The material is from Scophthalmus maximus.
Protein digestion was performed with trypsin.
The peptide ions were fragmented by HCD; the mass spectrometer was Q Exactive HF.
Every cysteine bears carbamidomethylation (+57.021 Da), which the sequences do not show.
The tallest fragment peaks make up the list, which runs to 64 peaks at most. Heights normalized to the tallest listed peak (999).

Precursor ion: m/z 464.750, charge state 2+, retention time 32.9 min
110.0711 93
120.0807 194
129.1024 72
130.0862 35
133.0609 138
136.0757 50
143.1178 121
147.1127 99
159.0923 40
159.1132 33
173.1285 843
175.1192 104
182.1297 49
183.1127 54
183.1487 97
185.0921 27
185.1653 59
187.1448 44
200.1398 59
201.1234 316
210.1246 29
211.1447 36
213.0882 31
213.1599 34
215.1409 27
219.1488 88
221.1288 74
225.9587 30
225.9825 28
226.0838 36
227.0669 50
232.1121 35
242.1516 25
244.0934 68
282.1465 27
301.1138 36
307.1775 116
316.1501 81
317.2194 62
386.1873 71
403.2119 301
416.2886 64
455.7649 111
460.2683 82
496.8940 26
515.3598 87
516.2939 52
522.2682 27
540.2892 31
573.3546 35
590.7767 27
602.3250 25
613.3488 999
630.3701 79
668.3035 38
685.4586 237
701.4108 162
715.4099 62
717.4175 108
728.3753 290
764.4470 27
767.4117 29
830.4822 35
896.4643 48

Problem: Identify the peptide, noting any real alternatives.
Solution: SLDPLPMR
Probability correct: 0.95

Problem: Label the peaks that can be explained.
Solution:
175.1192 y1
403.2119 y3
516.2939 y4
613.3488 y5
307.1775 y5++
728.3753 y6
201.1234 b2
316.1501 b3
386.1873 y3-NH3
183.1127 b2-H2O
173.1285 a2
183.1487 internal PL-CO
185.0921 internal DP-CO
211.1447 internal PL
213.0882 internal DP
Probable second peptide in the scan: QVAGLWVR [z=2] - y3 460.2683, y4 573.3546, y5 630.3701, y6 701.4108